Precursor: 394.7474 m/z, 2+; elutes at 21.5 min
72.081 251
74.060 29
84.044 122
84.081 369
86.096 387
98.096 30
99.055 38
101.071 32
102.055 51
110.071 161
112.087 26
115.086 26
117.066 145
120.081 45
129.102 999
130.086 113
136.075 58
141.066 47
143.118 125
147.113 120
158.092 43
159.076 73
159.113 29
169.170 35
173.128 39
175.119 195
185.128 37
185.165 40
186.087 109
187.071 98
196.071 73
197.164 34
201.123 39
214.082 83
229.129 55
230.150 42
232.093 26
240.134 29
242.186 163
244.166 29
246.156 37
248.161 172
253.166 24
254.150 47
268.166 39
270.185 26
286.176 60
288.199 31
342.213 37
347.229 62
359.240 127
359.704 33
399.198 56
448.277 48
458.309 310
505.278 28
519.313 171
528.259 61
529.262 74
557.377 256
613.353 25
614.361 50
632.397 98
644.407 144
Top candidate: [Carbamidomethyl]-VLATVTK - strong, 90%
Monoisotopic mass: 787.4804 Da; Error: -0.1 ppm; Matched intensity: 51%; Bonds covered: 6 of 6; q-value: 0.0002; Protein match: Large ribosomal subunit protein eL6 (Rpl6, P47911); Order taken from the database: none
Fragment assignments: 72.081 [V immonium]; 74.060 [T immonium]; 84.081 [K-NH3 immonium]; 86.096 [L/I immonium]; 129.102 [a1]; 130.086 [y1-NH3]; 147.113 [y1]; 173.128 [TV-CO internal]; 185.128 [LA internal]; 201.123 [TV internal]; 230.150 [y2-H2O]; 242.186 [a2]; 248.161 [y2]; 268.166 [LAT-H2O internal]; 270.185 [b2]; 286.176 [LAT internal]; 347.229 [y3]; 448.277 [y4]; 519.313 [y5]; 632.397 [y6]

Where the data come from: The origin of the sample is Mus musculus. Sample conditions: material: keratinocytes; genotype: Cre-inducible TurboID-MAP3K1 transgenic. Proteins were cut into peptides with trypsin. The instrument was Orbitrap Eclipse, and the fragmentation method was HCD.